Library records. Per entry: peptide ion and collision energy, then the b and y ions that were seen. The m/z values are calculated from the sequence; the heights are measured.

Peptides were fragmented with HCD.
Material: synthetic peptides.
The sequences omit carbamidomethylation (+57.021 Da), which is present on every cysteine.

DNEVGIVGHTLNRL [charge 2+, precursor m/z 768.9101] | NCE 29
(132.102, 6) <y1>
(230.077, 40) <b2>
(359.120, 88) <b3>
(402.246, 9) <y3>
(455.267, 11) <y8++>
(458.188, 14) <b4>
(511.809, 9) <y9++>
(515.210, 25) <b5>
(515.330, 10) <y4>
(540.320, 27) <y10++>
(589.854, 15) <y11++>
(616.378, 21) <y5>
(628.294, 13) <b6>
(654.375, 10) <y12++>
(703.363, 7) <b13++>
(711.397, 16) <y13++>
(753.437, 20) <y6>
(810.458, 88) <y7>
(909.526, 77) <y8>
(921.442, 6) <b9>
(1022.611, 14) <y9>
(1079.632, 100) <y10>
(1178.700, 25) <y11>

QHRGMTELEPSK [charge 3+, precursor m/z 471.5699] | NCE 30
(147.113, 28) <y1>
(234.145, 21) <y2>
(331.198, 100) <y3>
(402.211, 1) <y7++>
(420.693, 5) <b7++>
(460.240, 25) <y4>
(477.235, 7) <b8++>
(541.756, 6) <b9++>
(573.324, 24) <y5>
(574.292, 11) <y10++>
(610.288, 4) <b5>
(633.798, 6) <b11++>
(642.822, 13) <y11++>
(702.367, 15) <y6>
(803.415, 10) <y7>
(840.378, 6) <b7>
(953.462, 3) <b8>
(1082.505, 4) <b9>

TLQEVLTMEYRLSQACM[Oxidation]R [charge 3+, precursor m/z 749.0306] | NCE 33
(175.119, 12) <y1>
(215.139, 42) <b2>
(343.198, 20) <b3>
(472.240, 22) <b4>
(571.309, 4) <b5>
(600.784, 20) <y9++>
(665.306, 16) <y10++>
(681.281, 4) <y5>
(730.826, 34) <y11++>
(768.313, 4) <y6>
(781.350, 75) <y12++>
(837.892, 100) <y13++>
(881.397, 4) <y7>
(887.426, 69) <y14++>
(951.947, 76) <y15++>
(1015.976, 75) <y16++>

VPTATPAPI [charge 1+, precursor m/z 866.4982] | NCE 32
(197.128, 7) <b2>
(229.155, 100) <y2>
(298.176, 6) <b3>
(300.192, 7) <y3>
(369.213, 17) <b4>
(397.245, 27) <y4>
(470.261, 29) <b5>
(498.292, 8) <y5>
(567.314, 2) <b6>
(638.351, 15) <b7>
(767.430, 4) <y8>

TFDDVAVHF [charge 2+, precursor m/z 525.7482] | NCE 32
(166.086, 10) <y1>
(249.123, 23) <b2>
(303.145, 100) <y2>
(364.150, 8) <b3>
(402.214, 14) <y3>
(473.251, 16) <y4>
(479.177, 5) <b4>
(572.319, 15) <y5>
(687.346, 16) <y6>
(802.373, 61) <y7>
(949.441, 6) <y8>

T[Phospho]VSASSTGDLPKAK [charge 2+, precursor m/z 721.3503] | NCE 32
(147.113, 11) <y1>
(218.150, 29) <y2>
(281.090, 11) <b2>
(346.245, 9) <y3>
(368.122, 4) <b3>
(415.243, 2) <y8++>
(443.298, 100) <y4>
(458.759, 3) <y9++>
(502.275, 8) <y10++>
(537.793, 5) <y11++>
(556.382, 56) <y5>
(581.309, 24) <y12++>
(630.843, 3) <y13++>
(671.409, 8) <y6>
(728.430, 41) <y7>
(829.478, 38) <y8>
(916.510, 60) <y9>
(1003.542, 89) <y10>
(1074.579, 35) <y11>
(1161.611, 45) <y12>
(1260.679, 5) <y13>

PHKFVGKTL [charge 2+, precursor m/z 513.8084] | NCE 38
(132.102, 10) <y1>
(233.150, 34) <y2>
(235.119, 100) <b2>
(361.245, 5) <y3>
(363.214, 11) <b3>
(397.737, 10) <b7++>
(418.266, 11) <y4>
(448.261, 7) <b8++>
(465.282, 13) <y8++>
(510.282, 16) <b4>
(517.334, 6) <y5>
(609.351, 9) <b5>
(664.403, 9) <y6>
(666.372, 7) <b6>
(792.498, 21) <y7>
(794.467, 5) <b7>
(929.557, 5) <y8>

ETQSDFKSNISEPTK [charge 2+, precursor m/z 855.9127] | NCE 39
(147.113, 33) <y1>
(231.098, 2) <b2>
(248.160, 33) <y2>
(345.213, 100) <y3>
(359.156, 2) <b3>
(474.256, 5) <y4>
(561.288, 17) <y5>
(674.372, 3) <y6>
(788.415, 7) <y7>
(791.391, 2) <y14++>
(875.447, 21) <y8>
(1003.542, 10) <y9>
(1150.610, 5) <y10>
(1352.669, 3) <y12>

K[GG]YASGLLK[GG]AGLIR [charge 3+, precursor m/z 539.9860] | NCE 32
(136.074, 48) <Imm-Y>
(175.119, 11) <y1>
(288.203, 5) <y2>
(386.245, 16) <y6++>
(401.287, 4) <y3>
(406.208, 5) <b2>
(442.787, 10) <y7++>
(458.309, 51) <y4>
(477.246, 7) <b3>
(529.346, 100) <y5>
(545.306, 4) <b8++>
(564.278, 5) <b4>
(606.875, 2) <y11++>
(621.299, 10) <b5>
(688.406, 2) <y12++>
(734.383, 27) <b6>
(771.484, 36) <y6>
(847.467, 20) <b7>
(884.568, 9) <y7>
(1054.673, 1) <y9>
(1141.705, 1) <y10>

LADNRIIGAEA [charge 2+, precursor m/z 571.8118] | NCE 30
(185.128, 37) <b2>
(219.098, 26) <y2>
(300.155, 5) <b3>
(347.156, 11) <y4>
(427.248, 11) <b8++>
(460.240, 5) <y5>
(462.767, 11) <b9++>
(527.288, 11) <b10++>
(570.299, 21) <b5>
(683.383, 37) <b6>
(796.468, 79) <b7>
(843.468, 16) <y8>
(853.489, 37) <b8>
(924.526, 100) <b9>
(958.495, 47) <y9>
(1029.532, 21) <y10>
(1053.569, 16) <b10>

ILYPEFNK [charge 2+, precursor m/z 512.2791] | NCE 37
(147.113, 14) <y1>
(227.175, 80) <b2>
(261.156, 45) <y2>
(317.663, 27) <y5++>
(399.195, 2) <y6++>
(408.224, 66) <y3>
(537.267, 20) <y4>
(634.320, 100) <y5>
(797.383, 33) <y6>
(910.467, 4) <y7>

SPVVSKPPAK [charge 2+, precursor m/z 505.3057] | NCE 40
(147.113, 5) <y1>
(185.092, 30) <b2>
(218.150, 2) <y2>
(284.160, 35) <b3>
(315.203, 11) <y3>
(383.229, 4) <b4>
(412.255, 100) <y4>
(413.263, 15) <y8++>
(461.790, 4) <y9++>
(540.350, 7) <y5>
(598.356, 2) <b6>
(627.382, 18) <y6>
(726.451, 28) <y7>
(825.519, 11) <y8>

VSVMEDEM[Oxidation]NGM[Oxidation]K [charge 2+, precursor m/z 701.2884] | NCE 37
(147.113, 14) <y1>
(187.108, 100) <b2>
(286.176, 19) <b3>
(294.148, 13) <y2>
(351.170, 24) <y3>
(417.217, 4) <b4>
(465.213, 23) <y4>
(558.704, 4) <y9++>
(612.248, 13) <y5>
(741.291, 14) <y6>
(856.318, 29) <y7>
(985.360, 41) <y8>
(1116.401, 20) <y9>

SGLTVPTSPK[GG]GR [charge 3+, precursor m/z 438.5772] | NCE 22
(145.061, 7) <b2>
(232.140, 2) <y2>
(258.145, 9) <b3>
(286.169, 27) <y4++>
(329.685, 9) <y5++>
(359.193, 6) <b4>
(428.735, 100) <y7++>
(458.261, 8) <b5>
(474.278, 3) <y3>
(478.270, 17) <y8++>
(528.793, 6) <y9++>
(555.314, 1) <b6>
(571.331, 25) <y4>
(585.336, 6) <y10++>
(613.846, 2) <y11++>
(658.363, 14) <y5>
(759.411, 5) <y6>
(856.464, 24) <y7>